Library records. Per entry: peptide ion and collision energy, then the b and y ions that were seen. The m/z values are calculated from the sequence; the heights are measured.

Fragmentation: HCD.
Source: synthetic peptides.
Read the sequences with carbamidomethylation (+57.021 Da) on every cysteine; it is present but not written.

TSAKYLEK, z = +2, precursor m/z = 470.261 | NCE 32
147.113	100	y1
189.087	42	b2
419.737	47	y7²⁺
552.303	72	y4
664.366	24	b6
680.398	29	y5
751.435	57	y6
838.467	30	y7

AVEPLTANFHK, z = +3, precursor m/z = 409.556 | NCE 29
147.113	21	y1
171.113	54	b2
284.172	28	y2
300.155	4	b3
308.664	2	y5²⁺
359.188	16	y6²⁺
397.208	2	b4
415.730	12	y7²⁺
431.240	11	y3
464.256	56	y8²⁺
545.283	32	y4
616.320	58	y5
717.368	100	y6
830.452	40	y7
927.505	11	y8

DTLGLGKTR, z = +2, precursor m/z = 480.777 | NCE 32
175.119	6	y1
217.082	31	b2
231.145	1	y4²⁺
276.167	5	y2
287.687	7	y5²⁺
316.198	26	y6²⁺
330.166	4	b3
372.740	44	y7²⁺
387.187	17	b4
404.262	5	y3
423.264	13	y8²⁺
461.283	57	y4
500.271	1	b5
574.367	20	y5
631.389	100	y6
685.388	1	b7
744.473	28	y7
786.436	1	b8
845.520	1	y8

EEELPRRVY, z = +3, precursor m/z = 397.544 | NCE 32
182.081	13	y1
259.092	4	b2
281.150	2	y2
297.180	4	y4²⁺
345.706	93	y5²⁺
402.248	75	y6²⁺
437.251	6	y3
455.741	1	b7²⁺
466.769	100	y7²⁺
531.291	30	y8²⁺
593.352	1	y4
690.405	2	y5

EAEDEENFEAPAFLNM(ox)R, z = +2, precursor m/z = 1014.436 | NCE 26
175.119	4	y1
322.154	3	y2
436.197	17	y3
549.281	18	y4
574.199	4	b5
696.350	16	y5
703.242	3	b6
817.285	4	b7
864.440	100	y7
935.477	53	y8
964.353	16	b8
1064.519	29	y9
1093.396	14	b9
1164.433	15	b10
1211.588	10	y10
1325.631	12	y11

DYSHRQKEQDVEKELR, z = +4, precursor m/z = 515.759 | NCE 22
175.119	5	y1
273.174	6	y4²⁺
279.098	5	b2
288.203	17	y2
387.229	81	y6²⁺
417.246	14	y3
458.225	6	b7²⁺
505.899	6	b12³⁺
519.950	18	y12³⁺
545.341	13	y4
565.636	20	y13³⁺
573.293	10	y9²⁺
591.611	28	b14³⁺
594.647	100	y14³⁺
644.289	74	b10²⁺
693.823	8	b11²⁺
758.345	15	b12²⁺

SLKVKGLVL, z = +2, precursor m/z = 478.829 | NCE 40
132.102	100	y1
201.123	52	b2
231.170	55	y2
265.189	6	y5²⁺
329.218	22	b3
363.747	12	b7²⁺
378.771	10	y7²⁺
413.281	20	b8²⁺
428.287	67	b4
529.371	50	y5
556.382	15	b5
613.403	37	b6
628.439	31	y6
726.487	44	b7
756.534	53	y7
825.556	10	b8

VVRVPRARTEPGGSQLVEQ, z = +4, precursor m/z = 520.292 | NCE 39
147.076	24	y1
276.119	4	y2
354.237	1	b6²⁺
355.245	3	b3
388.904	2	b10³⁺
440.262	2	b12³⁺
454.314	1	b4
459.269	7	b13³⁺
467.806	1	b8²⁺
488.279	19	b14³⁺
530.966	100	b15³⁺
568.660	18	b16³⁺
582.852	5	b10²⁺
601.683	2	b17³⁺
644.697	2	b18³⁺
659.889	2	b12²⁺
688.399	5	b13²⁺
731.916	11	b14²⁺
795.945	44	b15²⁺
852.487	9	b16²⁺

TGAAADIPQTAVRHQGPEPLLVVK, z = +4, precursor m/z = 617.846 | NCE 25
147.113	4	y1
159.076	54	b2
173.128	1	y3²⁺
230.114	50	b3
246.181	4	y2
301.151	19	b4
372.188	10	b5
447.787	2	y8²⁺
487.215	9	b6
540.327	1	y10²⁺
548.658	2	y15³⁺
600.299	8	b7
623.695	100	y17³⁺
661.390	19	y18³⁺
668.471	3	y6
686.907	3	y12²⁺
695.365	2	b14²⁺
697.352	2	b8
699.732	31	y19³⁺
723.411	68	y20³⁺
736.441	5	y13²⁺
741.734	3	b22³⁺
747.090	65	y21³⁺
770.769	40	y22³⁺
771.959	7	y14²⁺
787.905	2	b16²⁺
789.776	21	y23³⁺
822.483	15	y15²⁺
886.513	6	y16²⁺
935.039	47	y17²⁺
951.587	3	y9
1049.094	2	y19²⁺

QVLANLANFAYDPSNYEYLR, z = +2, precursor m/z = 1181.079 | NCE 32
175.119	10	y1
228.134	19	b2
341.218	12	b3
412.255	5	b4
451.266	5	y3
580.309	7	y4
743.372	5	y5
1041.500	100	y8
1156.527	16	y9
1319.590	12	y10
1390.627	19	y11
1537.696	8	y12
1651.739	11	y13
1722.776	11	y14

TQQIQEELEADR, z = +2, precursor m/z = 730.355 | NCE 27
175.119	14	y1
230.114	96	b2
290.146	10	y2
358.172	82	b3
361.183	25	y3
471.256	27	b4
490.226	26	y4
495.230	3	y8²⁺
551.772	1	y9²⁺
599.315	6	b5
603.310	24	y5
615.802	11	y10²⁺
679.831	3	y11²⁺
728.357	5	b6
732.352	32	y6
857.400	3	b7
861.395	52	y7
970.484	2	b8
989.453	100	y8
1099.527	2	b9
1102.537	60	y9
1170.564	1	b10
1230.596	73	y10
1285.591	1	b11

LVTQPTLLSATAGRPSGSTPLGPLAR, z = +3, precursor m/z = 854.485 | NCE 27
175.119	1	y1
213.160	17	b2
314.207	4	b3
362.229	1	y7²⁺
442.266	5	b4
484.780	1	y10²⁺
513.314	1	y5
539.319	1	b5
576.822	1	y12²⁺
626.398	1	y6
640.366	1	b6
654.873	1	y13²⁺
683.383	2	y14²⁺
705.409	1	b14²⁺
718.902	2	y15²⁺
723.451	1	y7
753.451	1	b7
769.426	4	y16²⁺
804.944	5	y17²⁺
848.460	22	y18²⁺
866.535	1	b8
905.003	13	y19²⁺
911.531	1	y9
961.545	4	y20²⁺
968.529	1	b20²⁺
968.552	1	y10
1012.068	6	y21²⁺
1053.581	1	b22²⁺
1055.584	1	y11
1060.595	100	y22²⁺
1124.624	6	y23²⁺
1152.637	1	y12
1175.148	14	y24²⁺
1224.682	1	y25²⁺